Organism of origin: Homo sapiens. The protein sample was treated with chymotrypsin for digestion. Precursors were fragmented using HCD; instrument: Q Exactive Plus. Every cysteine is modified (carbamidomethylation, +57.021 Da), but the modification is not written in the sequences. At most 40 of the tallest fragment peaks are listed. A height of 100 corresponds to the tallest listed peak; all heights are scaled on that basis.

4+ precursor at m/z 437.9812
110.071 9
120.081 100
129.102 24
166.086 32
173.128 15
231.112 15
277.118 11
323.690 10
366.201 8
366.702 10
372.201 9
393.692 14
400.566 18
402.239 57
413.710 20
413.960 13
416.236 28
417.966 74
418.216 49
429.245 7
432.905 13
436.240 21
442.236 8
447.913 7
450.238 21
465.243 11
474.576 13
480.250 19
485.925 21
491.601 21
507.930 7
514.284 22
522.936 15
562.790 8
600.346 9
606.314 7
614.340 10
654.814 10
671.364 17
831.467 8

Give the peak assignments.
166.09 y1 +F
393.69 b6²⁺
450.24 b7²⁺ +I
514.28 b8²⁺ +K
372.20 b9³⁺ +S
614.34 b10²⁺ +L
671.36 b11²⁺ +N
447.91 b11³⁺
485.93 b12³⁺ +N
277.12 y2-NH3
120.08 immonium F

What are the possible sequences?
SREREQIKSLNNQF - 99%